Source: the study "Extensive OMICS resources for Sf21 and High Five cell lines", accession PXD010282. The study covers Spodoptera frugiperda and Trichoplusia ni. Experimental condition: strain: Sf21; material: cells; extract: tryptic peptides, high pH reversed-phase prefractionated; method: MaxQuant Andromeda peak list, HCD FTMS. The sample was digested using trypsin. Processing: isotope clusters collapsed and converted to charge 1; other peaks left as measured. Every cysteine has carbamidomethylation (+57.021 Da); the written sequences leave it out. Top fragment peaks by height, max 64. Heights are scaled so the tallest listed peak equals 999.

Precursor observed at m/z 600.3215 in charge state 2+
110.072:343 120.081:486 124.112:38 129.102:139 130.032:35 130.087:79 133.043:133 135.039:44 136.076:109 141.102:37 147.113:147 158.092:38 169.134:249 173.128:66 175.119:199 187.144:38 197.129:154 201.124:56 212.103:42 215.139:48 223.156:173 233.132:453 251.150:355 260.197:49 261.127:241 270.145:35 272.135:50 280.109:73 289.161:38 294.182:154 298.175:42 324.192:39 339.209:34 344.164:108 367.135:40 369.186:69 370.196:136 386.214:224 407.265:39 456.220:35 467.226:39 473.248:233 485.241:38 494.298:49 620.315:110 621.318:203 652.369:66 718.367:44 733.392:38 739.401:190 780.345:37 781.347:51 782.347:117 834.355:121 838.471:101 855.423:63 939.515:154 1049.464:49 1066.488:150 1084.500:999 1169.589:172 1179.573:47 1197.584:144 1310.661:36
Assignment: M(+15.99)LTVSGTSLFK
How sure: 0.99
Modifications: oxidation on M1
Chemical formula: C53H90N12O17S
Precursor mass error: +1.4 ppm
Share of listed intensity explained: 32%
Backbone bonds with an ion: 9 of 10
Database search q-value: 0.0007
Neutral mass: 1198.628 Da
Matched peaks:
- 120.081: F immonium
- 233.132: a2
- 261.127: b2
- 739.401: y7
- 294.182: y2
- 939.515: y9
- 197.129: b2-64
- 147.113: y1
- 129.102: y1-18
- 344.164: b3-18
- 838.471: y8
- 130.087: y1-17
- 652.369: y6
- 494.298: y4
- 298.175: y5^2
- 407.265: y3